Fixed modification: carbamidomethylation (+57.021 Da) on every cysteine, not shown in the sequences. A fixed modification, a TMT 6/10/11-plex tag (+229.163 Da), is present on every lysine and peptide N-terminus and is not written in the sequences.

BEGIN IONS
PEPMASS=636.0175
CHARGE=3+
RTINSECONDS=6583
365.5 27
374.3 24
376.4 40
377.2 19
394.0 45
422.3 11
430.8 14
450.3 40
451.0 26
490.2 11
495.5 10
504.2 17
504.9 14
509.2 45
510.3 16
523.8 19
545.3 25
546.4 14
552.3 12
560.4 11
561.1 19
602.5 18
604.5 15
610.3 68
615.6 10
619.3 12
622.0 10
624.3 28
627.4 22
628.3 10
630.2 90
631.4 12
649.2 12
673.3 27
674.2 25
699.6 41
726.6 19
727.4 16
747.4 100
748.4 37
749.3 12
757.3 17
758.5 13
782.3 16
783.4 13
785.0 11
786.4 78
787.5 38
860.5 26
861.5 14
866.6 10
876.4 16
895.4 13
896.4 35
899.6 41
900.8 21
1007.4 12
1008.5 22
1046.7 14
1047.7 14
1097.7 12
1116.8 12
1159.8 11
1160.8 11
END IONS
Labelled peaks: 509.2 y4+; 610.3 y5+; 747.4 y6+; 860.5 y7+; 430.8 y7++; 504.2 y8++; 561.1 y9++; 673.3 b5+; 786.4 b6+; 899.6 b7+; 450.3 b7++; 1046.7 b8+; 523.8 b8++; 1159.8 b9+; 649.2 b10++; 699.6 b11++; 785.0 b13++; 866.6 b14++; 630.2 p-H2O+++; 510.3 y4+ M+1; 748.4 y6+ M+1; 787.5 b6+ M+1; 861.5 y7+ M+1; 900.8 b7+ M+1
Plausible peptides:
- TAEAALLFLHTGNYR, probability 0.99
Modifications: only the fixed ones
Formula: C84[13C]4H137N22[15N]O24
Calculated mass: 1905.0311 Da
Mass error: -0.2 ppm
Explained intensity: 53%
Protein match: Elongator complex protein 1 (PAPYR_4137, A0ABQ8UKK3)
Protein positions: 1186-1200
Taxon: Paratrimastix pyriformis
Order not shown by the fragments: T1-A5, G12-N13

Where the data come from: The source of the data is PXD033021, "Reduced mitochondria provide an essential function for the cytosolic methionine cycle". Taxon: Paratrimastix pyriformis. Experimental condition: material: cells; tmt channels: differential centrifugation subcellular fractions (LOPIT). Proteins were subjected to digestion with trypsin. Spectra from Orbitrap Fusion, fragmentation method CID. Fragment tolerance: 0.5 m/z.